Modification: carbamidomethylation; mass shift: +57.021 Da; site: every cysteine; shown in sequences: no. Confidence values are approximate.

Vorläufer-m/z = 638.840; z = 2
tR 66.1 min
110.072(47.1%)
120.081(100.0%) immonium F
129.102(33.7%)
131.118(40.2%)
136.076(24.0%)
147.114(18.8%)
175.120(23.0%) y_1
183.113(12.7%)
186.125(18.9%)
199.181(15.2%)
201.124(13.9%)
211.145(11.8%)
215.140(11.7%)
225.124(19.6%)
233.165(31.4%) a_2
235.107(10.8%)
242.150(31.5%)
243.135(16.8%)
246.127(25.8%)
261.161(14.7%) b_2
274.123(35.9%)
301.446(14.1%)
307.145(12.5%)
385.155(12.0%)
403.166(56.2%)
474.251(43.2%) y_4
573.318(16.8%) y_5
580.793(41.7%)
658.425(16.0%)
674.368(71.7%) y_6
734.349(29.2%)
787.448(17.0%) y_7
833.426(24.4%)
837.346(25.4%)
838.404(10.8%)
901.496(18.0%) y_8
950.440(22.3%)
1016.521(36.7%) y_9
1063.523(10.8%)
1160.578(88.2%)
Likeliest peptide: LFDNITVPMAR, near certain, 99%
Mods: none
Chemical formula: C57H93N15O16S
Monoisotopic mass: 1275.6645 Da
Explained intensity: 33%
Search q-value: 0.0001
Taxon: Danio rerio
Measured neutral mass: 1275.665 Da
Residues whose order the peaks leave open: L1-F2, P8-A10

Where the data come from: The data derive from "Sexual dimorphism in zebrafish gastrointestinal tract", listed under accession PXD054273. Organism(s): Danio rerio. Sample conditions: material: gastrointestinal tract. Enzyme: trypsin. Fragment spectra were generated by HCD and measured on Q Exactive HF.